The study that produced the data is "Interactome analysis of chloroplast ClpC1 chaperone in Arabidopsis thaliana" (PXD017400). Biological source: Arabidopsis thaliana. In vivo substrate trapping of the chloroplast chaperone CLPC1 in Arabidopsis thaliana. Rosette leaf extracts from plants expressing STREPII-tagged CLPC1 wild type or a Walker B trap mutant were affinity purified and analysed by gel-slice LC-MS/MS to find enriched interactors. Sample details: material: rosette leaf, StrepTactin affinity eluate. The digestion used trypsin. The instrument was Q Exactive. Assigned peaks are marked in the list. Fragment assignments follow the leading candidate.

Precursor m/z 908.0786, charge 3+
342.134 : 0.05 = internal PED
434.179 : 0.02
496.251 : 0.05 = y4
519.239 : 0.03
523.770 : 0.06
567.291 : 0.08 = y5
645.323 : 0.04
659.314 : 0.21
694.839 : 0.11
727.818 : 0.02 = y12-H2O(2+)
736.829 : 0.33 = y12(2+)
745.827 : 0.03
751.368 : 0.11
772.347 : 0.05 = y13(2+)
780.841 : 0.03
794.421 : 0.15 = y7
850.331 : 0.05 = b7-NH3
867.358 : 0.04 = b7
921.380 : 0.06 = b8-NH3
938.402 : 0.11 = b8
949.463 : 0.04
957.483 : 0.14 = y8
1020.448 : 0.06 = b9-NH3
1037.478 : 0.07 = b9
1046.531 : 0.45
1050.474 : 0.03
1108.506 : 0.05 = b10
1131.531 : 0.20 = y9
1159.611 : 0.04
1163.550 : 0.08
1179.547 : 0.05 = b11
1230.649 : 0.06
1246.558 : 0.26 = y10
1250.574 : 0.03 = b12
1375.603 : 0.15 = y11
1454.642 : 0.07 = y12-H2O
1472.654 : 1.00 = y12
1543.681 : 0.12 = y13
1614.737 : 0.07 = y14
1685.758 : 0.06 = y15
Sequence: AENYFNQAVAAAPEDC(pam)YVQASYAR
Chance of being right: 0.90
PTMs: propionamide on C16 | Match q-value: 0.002 | Neutral mass: 2721.214 Da | Residues the ladder does not order: A1-Q7, V18-Q19, S21-R24